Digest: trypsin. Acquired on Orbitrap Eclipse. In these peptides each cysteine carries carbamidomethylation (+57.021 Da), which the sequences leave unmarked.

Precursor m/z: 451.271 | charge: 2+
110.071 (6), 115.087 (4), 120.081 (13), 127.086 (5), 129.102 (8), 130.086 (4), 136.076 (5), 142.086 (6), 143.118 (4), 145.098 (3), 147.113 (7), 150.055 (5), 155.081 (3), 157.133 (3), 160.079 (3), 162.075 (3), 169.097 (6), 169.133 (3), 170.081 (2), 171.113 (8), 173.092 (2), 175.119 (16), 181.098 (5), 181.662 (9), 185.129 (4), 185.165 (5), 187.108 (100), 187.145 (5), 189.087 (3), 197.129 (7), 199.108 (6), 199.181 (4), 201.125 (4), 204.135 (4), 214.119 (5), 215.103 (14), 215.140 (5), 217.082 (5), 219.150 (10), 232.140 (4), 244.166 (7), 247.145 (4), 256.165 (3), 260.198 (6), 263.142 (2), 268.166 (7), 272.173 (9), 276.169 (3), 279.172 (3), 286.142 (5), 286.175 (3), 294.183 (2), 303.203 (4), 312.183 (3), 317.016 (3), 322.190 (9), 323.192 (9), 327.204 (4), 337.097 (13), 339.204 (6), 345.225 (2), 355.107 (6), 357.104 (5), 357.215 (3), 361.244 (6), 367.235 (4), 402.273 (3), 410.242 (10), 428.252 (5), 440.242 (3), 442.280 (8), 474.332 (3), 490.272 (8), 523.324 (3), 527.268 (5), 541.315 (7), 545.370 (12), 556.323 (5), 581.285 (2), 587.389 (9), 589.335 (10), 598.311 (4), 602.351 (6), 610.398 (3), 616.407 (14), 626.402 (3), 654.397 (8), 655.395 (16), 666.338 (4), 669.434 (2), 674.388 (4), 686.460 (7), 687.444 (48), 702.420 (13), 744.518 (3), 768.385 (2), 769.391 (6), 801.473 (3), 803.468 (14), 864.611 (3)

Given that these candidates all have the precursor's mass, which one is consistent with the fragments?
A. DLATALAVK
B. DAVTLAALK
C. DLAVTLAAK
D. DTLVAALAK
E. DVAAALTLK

Option E. A count of matched b and y ions gives 1 for A, 5 for B, 2 for C, 3 for D and 9 for E.

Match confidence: secure, 99%
Peak identities:
mz,ion
129.102,y1-H2O
130.086,y1-NH3
147.113,y1
187.108,a2
214.119,internal AAA
215.103,b2
256.165,internal AAL
260.198,y2
286.142,b3
327.204,internal AAAL
357.215,internal AALT
361.244,y3
474.332,y4
545.370,y5
616.407,y6
669.434,y7-H2O
687.444,y7